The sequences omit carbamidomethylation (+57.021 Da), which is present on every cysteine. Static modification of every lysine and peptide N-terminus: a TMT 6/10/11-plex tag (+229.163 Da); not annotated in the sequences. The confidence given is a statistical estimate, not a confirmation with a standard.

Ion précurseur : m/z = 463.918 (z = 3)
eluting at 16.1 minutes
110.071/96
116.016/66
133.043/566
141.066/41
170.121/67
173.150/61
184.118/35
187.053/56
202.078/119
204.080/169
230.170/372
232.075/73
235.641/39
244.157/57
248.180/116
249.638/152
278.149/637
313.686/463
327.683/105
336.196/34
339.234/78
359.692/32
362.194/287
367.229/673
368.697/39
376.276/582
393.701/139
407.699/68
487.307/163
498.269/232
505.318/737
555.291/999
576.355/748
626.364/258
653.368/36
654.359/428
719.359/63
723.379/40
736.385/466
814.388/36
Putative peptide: HMGVCAEK
Conf.: almost certain
Mods: only the fixed ones | Theoretical neutral mass: 1388.7310 Da | Neutral mass: 1388.732 Da
Labelled peaks: 110.071 (imm H), 133.043 (imm C(cam)), 184.118 (b1(2+)), 204.080 (internal CA-CO), 230.170 (intact tag), 232.075 (internal CA), 244.157 (y2-H2O(2+)), 249.638 (b2(2+)), 278.149 (b3(2+)), 327.683 (b4(2+)), 339.234 (a1), 359.692 (y4-H2O(2+)), 367.229 (b1), 368.697 (y4(2+)), 376.276 (y1), 407.699 (b5(2+)), 487.307 (y2-H2O), 498.269 (b2), 505.318 (y2), 555.291 (b3), 576.355 (y3), 626.364 (a4), 654.359 (b4), 719.359 (y4-NH3), 736.385 (y4), 814.388 (b5)

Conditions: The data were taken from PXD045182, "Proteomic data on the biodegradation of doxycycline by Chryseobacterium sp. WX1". The sample was taken from Chryseobacterium sp. P567. Sample conditions: strain: WX1; material: cells; time: 24 h; medium: doxycycline degradation medium. Protease for the digest: trypsin. The peptide ions were fragmented by HCD; the mass spectrometer was Orbitrap Exploris 480.